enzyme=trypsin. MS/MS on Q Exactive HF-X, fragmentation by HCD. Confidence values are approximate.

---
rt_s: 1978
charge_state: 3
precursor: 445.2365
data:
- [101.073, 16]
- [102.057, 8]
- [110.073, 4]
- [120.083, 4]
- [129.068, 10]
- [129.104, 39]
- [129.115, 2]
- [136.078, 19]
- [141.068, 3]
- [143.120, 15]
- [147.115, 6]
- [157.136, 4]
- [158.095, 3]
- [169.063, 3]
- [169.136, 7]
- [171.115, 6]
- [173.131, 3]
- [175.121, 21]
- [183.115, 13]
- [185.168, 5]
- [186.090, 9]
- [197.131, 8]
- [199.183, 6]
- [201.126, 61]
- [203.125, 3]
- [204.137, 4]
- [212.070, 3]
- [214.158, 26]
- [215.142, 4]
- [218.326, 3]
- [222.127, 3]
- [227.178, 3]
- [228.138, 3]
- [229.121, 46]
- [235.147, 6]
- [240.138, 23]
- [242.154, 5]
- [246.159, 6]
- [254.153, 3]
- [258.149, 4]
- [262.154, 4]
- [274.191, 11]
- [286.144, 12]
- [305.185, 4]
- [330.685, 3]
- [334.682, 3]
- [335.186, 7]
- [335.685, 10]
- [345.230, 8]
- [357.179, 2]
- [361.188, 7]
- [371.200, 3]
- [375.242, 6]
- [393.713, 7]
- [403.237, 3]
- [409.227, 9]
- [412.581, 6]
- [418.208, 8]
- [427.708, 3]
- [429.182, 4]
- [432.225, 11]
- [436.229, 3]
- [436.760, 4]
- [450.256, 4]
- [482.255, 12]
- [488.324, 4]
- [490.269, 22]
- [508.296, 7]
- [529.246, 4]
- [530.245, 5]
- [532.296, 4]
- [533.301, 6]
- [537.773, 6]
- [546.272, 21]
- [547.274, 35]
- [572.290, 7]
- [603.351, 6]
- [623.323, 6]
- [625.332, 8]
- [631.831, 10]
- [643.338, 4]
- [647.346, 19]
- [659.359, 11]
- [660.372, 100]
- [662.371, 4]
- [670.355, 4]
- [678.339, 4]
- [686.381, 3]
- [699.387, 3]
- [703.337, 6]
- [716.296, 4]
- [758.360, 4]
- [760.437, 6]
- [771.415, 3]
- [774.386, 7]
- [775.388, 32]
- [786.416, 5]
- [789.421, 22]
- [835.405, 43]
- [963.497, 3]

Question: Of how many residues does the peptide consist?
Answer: Its length is 12 residues.

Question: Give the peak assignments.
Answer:
y1	175.12
y2	246.16
y3	345.23
y4	508.30
y5	623.32
y7	835.41
y7^2+	418.21
y8	963.50
y8^2+	482.26
y11^2+	631.83
b2	129.07
b3	242.15
b4	371.20
y1-17	158.10
y9-18^2+	537.77
a2	101.07
a3	214.16
E immonium	102.06
R immonium	129.12
Y immonium	136.08

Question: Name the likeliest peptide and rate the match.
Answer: AGIEKPDDYVAR (firm)